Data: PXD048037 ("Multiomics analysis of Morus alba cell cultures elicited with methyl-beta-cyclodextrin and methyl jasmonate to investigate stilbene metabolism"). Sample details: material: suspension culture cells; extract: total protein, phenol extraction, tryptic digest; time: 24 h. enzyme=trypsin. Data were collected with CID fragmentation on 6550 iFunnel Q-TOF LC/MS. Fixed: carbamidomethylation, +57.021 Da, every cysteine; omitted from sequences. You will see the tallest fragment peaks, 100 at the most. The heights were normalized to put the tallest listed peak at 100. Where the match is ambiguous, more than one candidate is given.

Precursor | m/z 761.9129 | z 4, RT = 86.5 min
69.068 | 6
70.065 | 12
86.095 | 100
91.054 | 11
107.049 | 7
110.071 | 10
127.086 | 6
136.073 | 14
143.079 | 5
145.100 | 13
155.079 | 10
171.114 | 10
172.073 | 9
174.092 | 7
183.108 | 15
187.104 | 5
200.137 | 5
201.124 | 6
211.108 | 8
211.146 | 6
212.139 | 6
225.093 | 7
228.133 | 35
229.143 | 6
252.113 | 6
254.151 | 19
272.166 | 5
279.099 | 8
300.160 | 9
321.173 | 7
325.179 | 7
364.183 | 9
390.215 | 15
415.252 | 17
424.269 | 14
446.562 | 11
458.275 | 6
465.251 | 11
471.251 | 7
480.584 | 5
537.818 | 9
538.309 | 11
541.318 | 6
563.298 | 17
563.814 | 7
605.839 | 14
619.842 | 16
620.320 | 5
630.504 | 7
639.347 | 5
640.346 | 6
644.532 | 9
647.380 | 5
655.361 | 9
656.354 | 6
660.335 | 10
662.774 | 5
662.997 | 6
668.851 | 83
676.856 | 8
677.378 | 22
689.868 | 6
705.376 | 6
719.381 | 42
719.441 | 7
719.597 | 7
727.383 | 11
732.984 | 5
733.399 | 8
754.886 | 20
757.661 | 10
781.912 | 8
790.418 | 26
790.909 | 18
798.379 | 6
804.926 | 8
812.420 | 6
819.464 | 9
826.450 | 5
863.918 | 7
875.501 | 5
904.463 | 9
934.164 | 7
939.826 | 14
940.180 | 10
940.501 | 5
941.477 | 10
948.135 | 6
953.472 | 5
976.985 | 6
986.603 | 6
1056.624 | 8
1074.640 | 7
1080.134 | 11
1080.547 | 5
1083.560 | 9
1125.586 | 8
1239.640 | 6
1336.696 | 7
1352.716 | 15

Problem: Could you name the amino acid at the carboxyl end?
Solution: Arginine (R).

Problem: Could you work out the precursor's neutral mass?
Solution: Neutral mass: 3043.622 Da; formula: (m/z − 1.00728) × 4.

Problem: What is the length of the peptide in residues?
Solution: 29 amino acid residues.

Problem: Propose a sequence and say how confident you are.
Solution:
1. LNPLVSHLSLYDIAATPGVAADVSHINTR | 0.99

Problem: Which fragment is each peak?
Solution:
- imm(P), 70.065
- imm(L/I), 86.095
- imm(H), 110.071
- imm(Y), 136.073
- internal VA, 171.114
- a2, 200.137
- internal LS, 201.124
- b2-NH3, 211.108
- b2, 228.133
- internal PGV, 254.151
- internal YD, 279.099
- internal SLY, 364.183
- y3, 390.215
- y8++, 471.251
- b10++, 537.818
- y12++, 620.320
- y5, 640.346
- y13-NH3++, 660.335
- y13++, 668.851
- b12++, 676.856
- y14++, 719.381
- y6, 727.383
- b13++, 733.399
- y15++, 754.886
- p-NH3++++, 757.661
- y16-NH3++, 781.912
- y16++, 790.418
- y7, 826.450
- y18++, 904.463
- y27+++, 939.826
- y8, 941.477
- y19-H2O++, 976.985
- b10-H2O, 1056.624
- b10, 1074.640
- y10, 1083.560
- y12, 1239.640
- y13, 1336.696
- b12, 1352.716

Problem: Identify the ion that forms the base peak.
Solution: What appears at m/z 86.095 is imm(L/I), namely the immonium ion of leucine or isoleucine.

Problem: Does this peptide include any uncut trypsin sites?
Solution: None present.

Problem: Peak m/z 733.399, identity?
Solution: It is b13++ at m/z 733.399: the first 13 residues (LNPLVSHLSLYDI), charge 2+.

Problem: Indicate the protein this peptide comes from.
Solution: Malate dehydrogenase (L484_018688, W9S9W9, Morus notabilis), residues 58 to 86.